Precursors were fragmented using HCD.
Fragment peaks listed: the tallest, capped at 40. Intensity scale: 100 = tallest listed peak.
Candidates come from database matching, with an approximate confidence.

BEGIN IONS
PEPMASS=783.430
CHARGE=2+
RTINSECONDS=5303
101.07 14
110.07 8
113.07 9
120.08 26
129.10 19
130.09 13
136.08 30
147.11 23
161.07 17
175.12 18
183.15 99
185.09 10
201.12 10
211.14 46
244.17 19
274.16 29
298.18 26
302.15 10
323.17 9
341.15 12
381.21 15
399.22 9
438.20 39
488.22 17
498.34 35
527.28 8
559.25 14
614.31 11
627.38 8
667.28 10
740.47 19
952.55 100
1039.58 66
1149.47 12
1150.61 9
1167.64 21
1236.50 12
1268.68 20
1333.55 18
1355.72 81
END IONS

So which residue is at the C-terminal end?
Arginine [R].

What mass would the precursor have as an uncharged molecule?
It is 1564.845 Da, since (m/z − 1.00728) × 2 gives that value.

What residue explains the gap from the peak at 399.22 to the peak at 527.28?
For a gap of 128.06, the match is glutamine (Q), with residue mass 128.06.

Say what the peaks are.
y1+ +R = 175.12 | y4+ +PIL = 498.34 | y5+ +E = 627.38 | y6+ +L = 740.47 | y8+ +PD = 952.55 | y9+ +S = 1039.58 | y10+ +Q = 1167.64 | y11+ +T = 1268.68 | y12+ +S = 1355.72 | b2+ +PI = 211.14 | b3+ +S = 298.18 | b4+ +T = 399.22 | b5+ +Q = 527.28 | b6+ +S = 614.31 | y10-NH3+ = 1150.61 | b4-H2O+ = 381.21 | a2+ = 183.15 | internal-SP = 185.09 | internal-IS = 201.12 | imm Q = 101.07

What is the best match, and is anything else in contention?
PISTQSPDLEPILR
Confidence: 99%

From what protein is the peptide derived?
Kininogen-1 (KNG1, P01042), residues 148 to 161.

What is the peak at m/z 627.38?
What appears at m/z 627.38 is y5+, namely the last 5 residues (EPILR), charge 1+.

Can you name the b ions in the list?
b2, b3, b4, b5 and b6.